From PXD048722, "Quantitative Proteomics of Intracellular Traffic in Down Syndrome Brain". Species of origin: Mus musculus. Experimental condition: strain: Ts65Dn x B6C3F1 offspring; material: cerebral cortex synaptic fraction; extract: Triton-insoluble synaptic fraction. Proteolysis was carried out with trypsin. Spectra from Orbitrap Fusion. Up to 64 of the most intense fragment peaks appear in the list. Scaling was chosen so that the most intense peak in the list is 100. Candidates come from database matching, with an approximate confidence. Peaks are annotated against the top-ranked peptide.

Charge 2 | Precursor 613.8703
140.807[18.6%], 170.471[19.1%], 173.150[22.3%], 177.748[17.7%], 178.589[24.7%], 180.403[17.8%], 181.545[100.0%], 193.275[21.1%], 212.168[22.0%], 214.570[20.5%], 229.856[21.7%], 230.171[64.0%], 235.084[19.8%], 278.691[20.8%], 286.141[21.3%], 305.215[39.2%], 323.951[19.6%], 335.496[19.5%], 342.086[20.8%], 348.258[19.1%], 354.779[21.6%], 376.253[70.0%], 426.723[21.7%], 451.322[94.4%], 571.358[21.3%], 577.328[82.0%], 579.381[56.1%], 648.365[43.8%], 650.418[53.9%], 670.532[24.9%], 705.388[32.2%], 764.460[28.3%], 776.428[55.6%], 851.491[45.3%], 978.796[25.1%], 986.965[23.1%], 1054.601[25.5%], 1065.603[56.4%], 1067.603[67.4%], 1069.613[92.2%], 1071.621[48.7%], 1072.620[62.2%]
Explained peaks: {"451.322": "y1", "579.381": "y3", "650.418": "y4", "764.460": "y5", "851.491": "y6", "376.253": "b1", "577.328": "b3", "648.365": "b4", "705.388": "b5", "776.428": "b6", "348.258": "a1", "305.215": "tag ion"}
Call: (+304.21)-ASNAGAK(+304.21)
Confidence: very high
Modifications: a TMTpro tag on the N-terminus and a TMTpro tag on K7; Chemical formula: C40[13C]14H93N11[15N]4O16; Theoretical neutral mass: 1225.7276 Da; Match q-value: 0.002; From protein: Cortactin-binding protein 2 (Cttnbp2, B9EJA2); Precursor neutral mass: 1225.726 Da